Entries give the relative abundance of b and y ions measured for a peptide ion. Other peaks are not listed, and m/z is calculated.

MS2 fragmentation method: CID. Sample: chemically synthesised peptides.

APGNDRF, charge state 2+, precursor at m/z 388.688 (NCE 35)
169.10 4 b2
306.15 1 b6++
322.19 2 y2
353.17 100 y6++
437.21 2 y3
551.26 2 y4
608.28 23 y5
705.33 2 y6

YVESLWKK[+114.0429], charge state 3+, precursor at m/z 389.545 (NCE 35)
131.08 1 y1++
195.13 3 y2++
261.16 100 y1
263.14 78 b2
288.17 15 y3++
344.71 17 y4++
389.25 2 y2
452.75 93 y6++
453.74 36 b7++
479.21 12 b4
502.28 54 y7++
575.33 46 y3
592.30 4 b5
688.41 9 y4
775.45 7 y5
778.38 2 b6

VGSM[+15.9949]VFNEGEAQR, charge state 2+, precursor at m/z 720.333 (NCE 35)
244.13 1 b3
303.18 10 y2
374.21 27 y3
391.16 13 b4
475.72 3 y8++
490.23 14 b5
503.26 12 y4
560.28 59 y5
598.77 9 y10++
637.30 16 b6
642.29 27 y11++
670.80 13 y12++
689.32 48 y6
751.34 6 b7
803.36 65 y7
880.39 11 b8
937.41 3 b9
950.43 100 y8
1049.50 44 y9
1066.45 15 b10
1137.49 5 b11
1196.54 3 y10
1265.55 9 b12
1340.59 1 y12

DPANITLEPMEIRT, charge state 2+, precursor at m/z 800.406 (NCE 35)
276.17 6 y2
284.12 4 b3
389.25 8 y3
398.17 15 b4
494.76 5 y8++
511.25 33 b5
518.29 5 y4
612.30 14 b6
649.33 3 y5
694.37 2 y12++
725.38 34 b7
740.88 23 b13++
742.89 5 y13++
746.39 100 y6
854.43 58 b8
875.43 64 y7
951.48 1 b9
988.51 31 y8
1082.52 3 b10
1089.56 81 y9
1202.64 15 y10
1211.56 6 b11
1316.69 7 y11
1324.65 6 b12
1387.72 1 y12